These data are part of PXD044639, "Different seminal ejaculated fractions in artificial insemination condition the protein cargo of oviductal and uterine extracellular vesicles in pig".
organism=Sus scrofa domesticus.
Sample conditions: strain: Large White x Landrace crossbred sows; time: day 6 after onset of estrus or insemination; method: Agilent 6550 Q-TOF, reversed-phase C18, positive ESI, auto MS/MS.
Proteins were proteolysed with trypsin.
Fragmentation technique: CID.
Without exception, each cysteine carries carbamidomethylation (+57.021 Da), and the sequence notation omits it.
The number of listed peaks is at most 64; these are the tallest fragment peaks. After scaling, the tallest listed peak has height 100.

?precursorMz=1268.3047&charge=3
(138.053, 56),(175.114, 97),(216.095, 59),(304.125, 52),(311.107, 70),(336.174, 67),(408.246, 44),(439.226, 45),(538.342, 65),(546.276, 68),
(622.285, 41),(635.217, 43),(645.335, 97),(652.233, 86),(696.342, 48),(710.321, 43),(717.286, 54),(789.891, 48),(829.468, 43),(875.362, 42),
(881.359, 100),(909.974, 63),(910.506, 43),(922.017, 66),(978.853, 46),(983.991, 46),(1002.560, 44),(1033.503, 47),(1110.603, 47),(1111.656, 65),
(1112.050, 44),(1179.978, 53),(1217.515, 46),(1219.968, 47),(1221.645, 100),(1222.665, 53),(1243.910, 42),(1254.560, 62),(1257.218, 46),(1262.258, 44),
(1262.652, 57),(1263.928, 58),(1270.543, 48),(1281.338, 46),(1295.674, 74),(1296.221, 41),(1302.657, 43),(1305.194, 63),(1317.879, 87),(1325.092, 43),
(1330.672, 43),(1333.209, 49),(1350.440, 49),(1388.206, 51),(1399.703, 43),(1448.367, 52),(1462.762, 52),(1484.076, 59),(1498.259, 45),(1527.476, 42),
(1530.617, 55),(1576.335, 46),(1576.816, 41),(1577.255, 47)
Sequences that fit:
  FGSSDSAGTAFDAFPDQVAIQLNDTHPALAIPELMR, probability 60%
  none of these, probability 40%
Peak assignments: 645.335 (y5); 829.468 (y7); 881.359 (b10); 909.974 (y16^2+); 1221.645 (y22^2+); 1262.258 (prec-18^3+); 1330.672 (y24^2+); 1388.206 (y25^2+)